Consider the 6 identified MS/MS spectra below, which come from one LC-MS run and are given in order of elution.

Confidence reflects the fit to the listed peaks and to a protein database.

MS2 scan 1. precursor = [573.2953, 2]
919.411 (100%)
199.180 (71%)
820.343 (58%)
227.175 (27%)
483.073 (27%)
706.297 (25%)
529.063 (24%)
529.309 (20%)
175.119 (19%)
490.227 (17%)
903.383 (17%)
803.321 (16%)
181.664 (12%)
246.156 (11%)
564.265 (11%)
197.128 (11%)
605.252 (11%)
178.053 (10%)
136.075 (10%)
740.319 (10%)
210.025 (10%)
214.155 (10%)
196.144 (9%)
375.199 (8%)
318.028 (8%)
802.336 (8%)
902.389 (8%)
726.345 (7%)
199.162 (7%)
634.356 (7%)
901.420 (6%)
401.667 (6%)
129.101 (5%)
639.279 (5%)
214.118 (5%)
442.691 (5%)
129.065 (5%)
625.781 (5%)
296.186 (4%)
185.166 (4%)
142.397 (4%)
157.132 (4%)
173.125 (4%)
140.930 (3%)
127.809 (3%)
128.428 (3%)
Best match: LIVNTDDEAR
Assignment confidence: confident, 99%
Other possibilities: none
What each peak is:
919.411 (100%) (y8)
199.180 (71%) (a2)
820.343 (58%) (y7)
227.175 (27%) (b2)
483.073 (27%) (unassigned)
706.297 (25%) (y6)
529.063 (24%) (unassigned)
529.309 (20%) (unassigned)
175.119 (19%) (y1)
490.227 (17%) (y4)
903.383 (17%) (unassigned)
803.321 (16%) (y7-NH3)
181.664 (12%) (unassigned)
246.156 (11%) (y2)
564.265 (11%) (unassigned)
197.128 (11%) (unassigned)
605.252 (11%) (y5)
178.053 (10%) (unassigned)
136.075 (10%) (unassigned)
740.319 (10%) (unassigned)
210.025 (10%) (unassigned)
214.155 (10%) (unassigned)
196.144 (9%) (unassigned)
375.199 (8%) (y3)
318.028 (8%) (unassigned)
802.336 (8%) (y7-H2O)
902.389 (8%) (y8-NH3)
726.345 (7%) (unassigned)
199.162 (7%) (unassigned)
634.356 (7%) (unassigned)
901.420 (6%) (unassigned)
401.667 (6%) (y7-H2O²⁺)
129.101 (5%) (unassigned)
639.279 (5%) (unassigned)
214.118 (5%) (int(VN))
442.691 (5%) (unassigned)
129.065 (5%) (unassigned)
625.781 (5%) (unassigned)
296.186 (4%) (unassigned)
185.166 (4%) (unassigned)
142.397 (4%) (unassigned)
157.132 (4%) (unassigned)
173.125 (4%) (unassigned)
140.930 (3%) (unassigned)
127.809 (3%) (unassigned)
128.428 (3%) (unassigned)

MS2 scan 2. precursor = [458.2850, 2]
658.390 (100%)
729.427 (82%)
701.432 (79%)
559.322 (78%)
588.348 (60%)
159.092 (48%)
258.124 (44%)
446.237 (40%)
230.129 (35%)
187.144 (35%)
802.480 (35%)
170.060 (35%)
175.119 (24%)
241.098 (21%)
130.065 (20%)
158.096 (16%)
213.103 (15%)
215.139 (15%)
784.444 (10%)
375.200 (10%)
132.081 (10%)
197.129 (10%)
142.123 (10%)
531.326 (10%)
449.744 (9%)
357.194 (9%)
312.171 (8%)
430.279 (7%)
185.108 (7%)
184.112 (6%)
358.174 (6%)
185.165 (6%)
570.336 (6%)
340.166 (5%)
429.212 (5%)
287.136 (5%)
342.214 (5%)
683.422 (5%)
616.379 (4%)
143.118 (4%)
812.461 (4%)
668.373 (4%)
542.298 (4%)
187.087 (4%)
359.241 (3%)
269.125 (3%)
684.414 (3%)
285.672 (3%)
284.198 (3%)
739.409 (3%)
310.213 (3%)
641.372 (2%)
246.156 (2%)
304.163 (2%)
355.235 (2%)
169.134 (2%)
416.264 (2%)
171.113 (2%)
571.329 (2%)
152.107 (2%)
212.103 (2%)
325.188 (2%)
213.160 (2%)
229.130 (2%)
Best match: ITLGTALAR
Assignment confidence: confident, 99%
Other possibilities: none
What each peak is:
658.390 (100%) (unassigned)
729.427 (82%) (unassigned)
701.432 (79%) (y7)
559.322 (78%) (unassigned)
588.348 (60%) (y6)
159.092 (48%) (unassigned)
258.124 (44%) (unassigned)
446.237 (40%) (unassigned)
230.129 (35%) (unassigned)
187.144 (35%) (a2)
802.480 (35%) (y8)
170.060 (35%) (unassigned)
175.119 (24%) (y1)
241.098 (21%) (unassigned)
130.065 (20%) (unassigned)
158.096 (16%) (unassigned)
213.103 (15%) (unassigned)
215.139 (15%) (b2)
784.444 (10%) (unassigned)
375.200 (10%) (unassigned)
132.081 (10%) (unassigned)
197.129 (10%) (b2-H2O)
142.123 (10%) (unassigned)
531.326 (10%) (y5)
449.744 (9%) (unassigned)
357.194 (9%) (unassigned)
312.171 (8%) (unassigned)
430.279 (7%) (y4)
185.108 (7%) (unassigned)
184.112 (6%) (unassigned)
358.174 (6%) (unassigned)
185.165 (6%) (unassigned)
570.336 (6%) (y6-H2O)
340.166 (5%) (unassigned)
429.212 (5%) (unassigned)
287.136 (5%) (unassigned)
342.214 (5%) (y3-NH3)
683.422 (5%) (y7-H2O)
616.379 (4%) (unassigned)
143.118 (4%) (unassigned)
812.461 (4%) (unassigned)
668.373 (4%) (unassigned)
542.298 (4%) (unassigned)
187.087 (4%) (unassigned)
359.241 (3%) (y3)
269.125 (3%) (unassigned)
684.414 (3%) (unassigned)
285.672 (3%) (y6-H2O²⁺)
284.198 (3%) (unassigned)
739.409 (3%) (unassigned)
310.213 (3%) (b3-H2O)
641.372 (2%) (unassigned)
246.156 (2%) (y2)
304.163 (2%) (unassigned)
355.235 (2%) (unassigned)
169.134 (2%) (unassigned)
416.264 (2%) (unassigned)
171.113 (2%) (unassigned)
571.329 (2%) (unassigned)
152.107 (2%) (unassigned)
212.103 (2%) (unassigned)
325.188 (2%) (unassigned)
213.160 (2%) (unassigned)
229.130 (2%) (y2-NH3)
Looks chimeric with: WAVLAAER, 2+, precursor 458.26. Ions: 258.124 b2, 304.163 y2, 357.194 b3, 375.200 y3, 446.237 y4, 559.322 y5, 658.390 y6, 729.427 y7

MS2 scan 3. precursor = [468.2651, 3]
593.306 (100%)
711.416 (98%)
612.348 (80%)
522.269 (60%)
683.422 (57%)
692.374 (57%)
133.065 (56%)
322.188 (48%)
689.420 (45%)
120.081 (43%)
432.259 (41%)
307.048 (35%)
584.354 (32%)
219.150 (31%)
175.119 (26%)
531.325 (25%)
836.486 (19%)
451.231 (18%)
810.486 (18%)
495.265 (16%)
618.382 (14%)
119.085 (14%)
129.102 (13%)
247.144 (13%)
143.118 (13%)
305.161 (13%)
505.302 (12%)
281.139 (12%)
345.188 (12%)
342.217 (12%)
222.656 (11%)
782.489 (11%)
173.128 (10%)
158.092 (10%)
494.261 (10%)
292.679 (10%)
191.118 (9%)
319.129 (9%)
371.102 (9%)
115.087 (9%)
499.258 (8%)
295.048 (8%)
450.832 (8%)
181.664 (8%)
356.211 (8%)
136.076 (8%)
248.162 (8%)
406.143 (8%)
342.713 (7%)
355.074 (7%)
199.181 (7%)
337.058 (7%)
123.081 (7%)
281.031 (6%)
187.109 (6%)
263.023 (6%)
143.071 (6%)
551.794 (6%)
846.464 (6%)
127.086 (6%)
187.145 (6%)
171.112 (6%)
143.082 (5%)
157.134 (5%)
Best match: STRPGLVVAAEFR
Assignment confidence: confident, 99%
Other possibilities: none
What each peak is:
593.306 (100%) (y5)
711.416 (98%) (b7)
612.348 (80%) (b6)
522.269 (60%) (y4)
683.422 (57%) (a7)
692.374 (57%) (y6)
133.065 (56%) (unassigned)
322.188 (48%) (y2)
689.420 (45%) (unassigned)
120.081 (43%) (imm F)
432.259 (41%) (b9-H2O²⁺)
307.048 (35%) (unassigned)
584.354 (32%) (a6)
219.150 (31%) (unassigned)
175.119 (26%) (y1)
531.325 (25%) (unassigned)
836.486 (19%) (unassigned)
451.231 (18%) (y3)
810.486 (18%) (b8)
495.265 (16%) (unassigned)
618.382 (14%) (unassigned)
119.085 (14%) (unassigned)
129.102 (13%) (unassigned)
247.144 (13%) (unassigned)
143.118 (13%) (int(GL-CO))
305.161 (13%) (y2-NH3)
505.302 (12%) (unassigned)
281.139 (12%) (unassigned)
345.188 (12%) (b3)
342.217 (12%) (unassigned)
222.656 (11%) (unassigned)
782.489 (11%) (a8)
173.128 (10%) (unassigned)
158.092 (10%) (y1-NH3)
494.261 (10%) (unassigned)
292.679 (10%) (unassigned)
191.118 (9%) (unassigned)
319.129 (9%) (unassigned)
371.102 (9%) (unassigned)
115.087 (9%) (int(AA-CO))
499.258 (8%) (b5)
295.048 (8%) (unassigned)
450.832 (8%) (unassigned)
181.664 (8%) (unassigned)
356.211 (8%) (b7²⁺)
136.076 (8%) (unassigned)
248.162 (8%) (unassigned)
406.143 (8%) (unassigned)
342.713 (7%) (unassigned)
355.074 (7%) (unassigned)
199.181 (7%) (unassigned)
337.058 (7%) (unassigned)
123.081 (7%) (unassigned)
281.031 (6%) (unassigned)
187.109 (6%) (unassigned)
263.023 (6%) (unassigned)
143.071 (6%) (unassigned)
551.794 (6%) (unassigned)
846.464 (6%) (unassigned)
127.086 (6%) (unassigned)
187.145 (6%) (unassigned)
171.112 (6%) (int(GL))
143.082 (5%) (int(AA))
157.134 (5%) (unassigned)

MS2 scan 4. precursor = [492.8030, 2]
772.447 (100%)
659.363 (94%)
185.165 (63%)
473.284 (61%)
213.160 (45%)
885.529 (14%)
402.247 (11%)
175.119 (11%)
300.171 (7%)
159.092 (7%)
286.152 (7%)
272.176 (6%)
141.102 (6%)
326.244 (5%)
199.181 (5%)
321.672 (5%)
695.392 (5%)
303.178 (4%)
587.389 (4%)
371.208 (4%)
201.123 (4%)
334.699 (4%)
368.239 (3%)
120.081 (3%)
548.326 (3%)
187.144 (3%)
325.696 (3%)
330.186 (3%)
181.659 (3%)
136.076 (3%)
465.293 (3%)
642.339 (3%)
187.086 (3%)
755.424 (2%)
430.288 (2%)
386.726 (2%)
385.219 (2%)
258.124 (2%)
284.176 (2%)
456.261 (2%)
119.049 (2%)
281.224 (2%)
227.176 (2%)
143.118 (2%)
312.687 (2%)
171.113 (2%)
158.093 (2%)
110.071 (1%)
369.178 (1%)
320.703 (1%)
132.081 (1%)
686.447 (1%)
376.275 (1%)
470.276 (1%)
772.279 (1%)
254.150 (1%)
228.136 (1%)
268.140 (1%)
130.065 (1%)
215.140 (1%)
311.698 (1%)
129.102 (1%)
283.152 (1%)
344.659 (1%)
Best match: VLLWAVQR
Assignment confidence: confident, 99%
Other possibilities: none
What each peak is:
772.447 (100%) (y6)
659.363 (94%) (y5)
185.165 (63%) (a2)
473.284 (61%) (y4)
213.160 (45%) (b2)
885.529 (14%) (y7)
402.247 (11%) (y3)
175.119 (11%) (y1)
300.171 (7%) (int(LW))
159.092 (7%) (imm W)
286.152 (7%) (y2-NH3)
272.176 (6%) (int(LW-CO))
141.102 (6%) (unassigned)
326.244 (5%) (b3)
199.181 (5%) (int(LL-CO))
321.672 (5%) (y5-NH3²⁺)
695.392 (5%) (unassigned)
303.178 (4%) (y2)
587.389 (4%) (unassigned)
371.208 (4%) (int(LWA))
201.123 (4%) (unassigned)
334.699 (4%) (unassigned)
368.239 (3%) (unassigned)
120.081 (3%) (unassigned)
548.326 (3%) (unassigned)
187.144 (3%) (unassigned)
325.696 (3%) (unassigned)
330.186 (3%) (y5²⁺)
181.659 (3%) (unassigned)
136.076 (3%) (unassigned)
465.293 (3%) (unassigned)
642.339 (3%) (y5-NH3)
187.086 (3%) (unassigned)
755.424 (2%) (y6-NH3)
430.288 (2%) (unassigned)
386.726 (2%) (y6²⁺)
385.219 (2%) (y3-NH3)
258.124 (2%) (int(WA))
284.176 (2%) (unassigned)
456.261 (2%) (y4-NH3)
119.049 (2%) (unassigned)
281.224 (2%) (unassigned)
227.176 (2%) (int(LL))
143.118 (2%) (int(AV-CO))
312.687 (2%) (unassigned)
171.113 (2%) (int(AV))
158.093 (2%) (y1-NH3)
110.071 (1%) (unassigned)
369.178 (1%) (unassigned)
320.703 (1%) (unassigned)
132.081 (1%) (unassigned)
686.447 (1%) (unassigned)
376.275 (1%) (unassigned)
470.276 (1%) (int(LWAV))
772.279 (1%) (unassigned)
254.150 (1%) (unassigned)
228.136 (1%) (int(VQ))
268.140 (1%) (unassigned)
130.065 (1%) (unassigned)
215.140 (1%) (unassigned)
311.698 (1%) (unassigned)
129.102 (1%) (unassigned)
283.152 (1%) (unassigned)
344.659 (1%) (unassigned)

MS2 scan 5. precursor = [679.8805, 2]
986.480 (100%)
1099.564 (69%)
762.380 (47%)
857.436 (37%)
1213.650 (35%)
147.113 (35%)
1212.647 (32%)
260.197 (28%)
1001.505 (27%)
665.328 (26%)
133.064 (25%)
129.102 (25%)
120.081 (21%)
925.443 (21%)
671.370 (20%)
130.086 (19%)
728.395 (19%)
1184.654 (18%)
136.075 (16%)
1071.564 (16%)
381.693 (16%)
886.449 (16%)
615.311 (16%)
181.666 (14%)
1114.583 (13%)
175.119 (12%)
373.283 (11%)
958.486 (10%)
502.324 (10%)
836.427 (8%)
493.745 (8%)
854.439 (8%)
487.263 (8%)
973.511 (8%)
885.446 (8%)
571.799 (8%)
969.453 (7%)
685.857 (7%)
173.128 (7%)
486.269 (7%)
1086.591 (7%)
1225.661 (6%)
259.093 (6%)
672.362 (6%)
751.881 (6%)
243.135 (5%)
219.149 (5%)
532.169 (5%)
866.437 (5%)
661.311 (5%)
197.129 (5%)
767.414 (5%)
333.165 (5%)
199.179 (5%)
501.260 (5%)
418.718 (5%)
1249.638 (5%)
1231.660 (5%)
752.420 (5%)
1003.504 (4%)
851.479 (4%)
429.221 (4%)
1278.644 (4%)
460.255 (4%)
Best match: RSIEELEELLK
Assignment confidence: confident, 99%
Other possibilities: none
What each peak is:
986.480 (100%) (b8)
1099.564 (69%) (b9)
762.380 (47%) (unassigned)
857.436 (37%) (b7)
1213.650 (35%) (b10 M+1)
147.113 (35%) (y1)
1212.647 (32%) (b10)
260.197 (28%) (y2)
1001.505 (27%) (unassigned)
665.328 (26%) (unassigned)
133.064 (25%) (unassigned)
129.102 (25%) (y1-H2O)
120.081 (21%) (unassigned)
925.443 (21%) (unassigned)
671.370 (20%) (precursor-NH3²⁺)
130.086 (19%) (y1-NH3)
728.395 (19%) (b6)
1184.654 (18%) (a10)
136.075 (16%) (unassigned)
1071.564 (16%) (a9)
381.693 (16%) (unassigned)
886.449 (16%) (unassigned)
615.311 (16%) (b5)
181.666 (14%) (unassigned)
1114.583 (13%) (unassigned)
175.119 (12%) (unassigned)
373.283 (11%) (y3)
958.486 (10%) (a8)
502.324 (10%) (y4)
836.427 (8%) (unassigned)
493.745 (8%) (b8²⁺)
854.439 (8%) (unassigned)
487.263 (8%) (unassigned)
973.511 (8%) (unassigned)
885.446 (8%) (unassigned)
571.799 (8%) (unassigned)
969.453 (7%) (b8-NH3)
685.857 (7%) (unassigned)
173.128 (7%) (unassigned)
486.269 (7%) (b4)
1086.591 (7%) (unassigned)
1225.661 (6%) (unassigned)
259.093 (6%) (int(EE))
672.362 (6%) (unassigned)
751.881 (6%) (unassigned)
243.135 (5%) (int(IE))
219.149 (5%) (unassigned)
532.169 (5%) (unassigned)
866.437 (5%) (unassigned)
661.311 (5%) (unassigned)
197.129 (5%) (unassigned)
767.414 (5%) (unassigned)
333.165 (5%) (unassigned)
199.179 (5%) (unassigned)
501.260 (5%) (unassigned)
418.718 (5%) (unassigned)
1249.638 (5%) (unassigned)
1231.660 (5%) (unassigned)
752.420 (5%) (unassigned)
1003.504 (4%) (unassigned)
851.479 (4%) (unassigned)
429.221 (4%) (b7²⁺)
1278.644 (4%) (unassigned)
460.255 (4%) (unassigned)

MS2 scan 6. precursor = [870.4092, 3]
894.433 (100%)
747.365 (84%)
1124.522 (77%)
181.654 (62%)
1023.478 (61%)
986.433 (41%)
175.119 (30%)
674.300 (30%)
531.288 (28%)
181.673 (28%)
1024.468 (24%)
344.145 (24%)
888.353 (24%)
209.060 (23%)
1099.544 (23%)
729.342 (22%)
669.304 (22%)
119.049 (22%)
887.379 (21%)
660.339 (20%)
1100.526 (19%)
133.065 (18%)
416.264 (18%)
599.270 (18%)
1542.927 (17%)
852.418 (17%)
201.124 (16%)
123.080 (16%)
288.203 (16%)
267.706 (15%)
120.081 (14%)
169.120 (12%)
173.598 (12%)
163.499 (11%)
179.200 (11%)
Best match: LDDEDLDAVLASDLTEFSEDQLR
Assignment confidence: confident, 99%
Other possibilities: none
What each peak is:
894.433 (100%) (y7)
747.365 (84%) (y6)
1124.522 (77%) (y9)
181.654 (62%) (unassigned)
1023.478 (61%) (y8)
986.433 (41%) (b9)
175.119 (30%) (y1)
674.300 (30%) (unassigned)
531.288 (28%) (y4)
181.673 (28%) (unassigned)
1024.468 (24%) (unassigned)
344.145 (24%) (b3)
888.353 (24%) (unassigned)
209.060 (23%) (unassigned)
1099.544 (23%) (unassigned)
729.342 (22%) (unassigned)
669.304 (22%) (unassigned)
119.049 (22%) (unassigned)
887.379 (21%) (unassigned)
660.339 (20%) (y5)
1100.526 (19%) (unassigned)
133.065 (18%) (unassigned)
416.264 (18%) (y3)
599.270 (18%) (unassigned)
1542.927 (17%) (unassigned)
852.418 (17%) (unassigned)
201.124 (16%) (a2)
123.080 (16%) (unassigned)
288.203 (16%) (y2)
267.706 (15%) (unassigned)
120.081 (14%) (imm F)
169.120 (12%) (unassigned)
173.598 (12%) (unassigned)
163.499 (11%) (unassigned)
179.200 (11%) (unassigned)

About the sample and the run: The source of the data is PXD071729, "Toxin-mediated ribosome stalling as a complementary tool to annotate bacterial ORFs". The sample was prepared from Mycobacterium tuberculosis H37Rv. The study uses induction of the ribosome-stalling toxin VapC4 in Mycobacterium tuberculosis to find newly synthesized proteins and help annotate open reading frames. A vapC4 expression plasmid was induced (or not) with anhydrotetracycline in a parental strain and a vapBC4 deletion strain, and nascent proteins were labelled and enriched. Digestion enzyme: trypsin. Acquisition instrument: Orbitrap Eclipse.